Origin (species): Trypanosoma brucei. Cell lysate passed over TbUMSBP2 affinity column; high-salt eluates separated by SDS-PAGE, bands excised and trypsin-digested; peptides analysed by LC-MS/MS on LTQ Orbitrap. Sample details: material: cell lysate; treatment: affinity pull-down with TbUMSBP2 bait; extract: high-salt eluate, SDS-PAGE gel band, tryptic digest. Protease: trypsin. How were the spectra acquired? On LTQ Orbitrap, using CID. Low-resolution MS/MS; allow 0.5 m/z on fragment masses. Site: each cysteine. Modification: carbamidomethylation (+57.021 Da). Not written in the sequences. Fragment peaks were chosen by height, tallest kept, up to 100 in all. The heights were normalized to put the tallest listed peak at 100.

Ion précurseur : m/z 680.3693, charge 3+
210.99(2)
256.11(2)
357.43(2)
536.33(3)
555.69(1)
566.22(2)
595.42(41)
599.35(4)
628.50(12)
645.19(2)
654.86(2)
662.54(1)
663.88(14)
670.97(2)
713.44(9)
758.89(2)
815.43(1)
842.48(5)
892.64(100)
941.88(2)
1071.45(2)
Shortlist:
1. GVVPGIKTDCGLEPLVEGAK | 90%
Chemical formula: C89H151N23O29S | Precursor error: +4.5 ppm | From protein: Fructose-bisphosphate aldolase, glycosomal (ALD, P07752) | Measured neutral mass: 2038.086 Da | Residues whose order the peaks leave open: G1-V2, P4-L12, P14-K20
Peaks accounted for:
b3	256.11
y17 3+	595.42
y18 3+	628.50
b13-H2O 2+	654.86
b13 2+	663.88
y7	713.44
y8	842.48
y17 2+	892.64